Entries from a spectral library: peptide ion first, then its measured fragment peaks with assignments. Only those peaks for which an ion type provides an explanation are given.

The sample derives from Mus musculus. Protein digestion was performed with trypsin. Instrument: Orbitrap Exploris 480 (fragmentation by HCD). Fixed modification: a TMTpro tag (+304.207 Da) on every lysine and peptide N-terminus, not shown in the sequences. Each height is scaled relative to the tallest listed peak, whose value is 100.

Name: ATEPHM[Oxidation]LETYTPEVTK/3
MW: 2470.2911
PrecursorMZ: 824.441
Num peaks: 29
136.076 8 immonium Y
199.109 17 internal TP
207.125 11 internal PH-CO
227.104 12 internal EP
235.120 11 internal PH
305.215 17 intact tag
326.173 7 internal PEV
364.162 11 internal EPH
376.253 9 b1
420.733 82 b5^2+
439.273 8 y5^2+
451.322 47 y1
477.302 8 b2
494.251 53 b6^2+
550.792 14 b7^2+
552.370 46 y2
578.352 8 a3
606.345 100 b3
615.315 24 b8^2+
651.439 28 y3
656.833 30 b9-H2O^2+
665.840 6 b9^2+
703.397 26 b4
780.483 13 y4
812.461 9 a5
840.457 25 b5
877.536 81 y5
978.585 17 y6
1141.648 8 y7
Estimated confidence: 0.99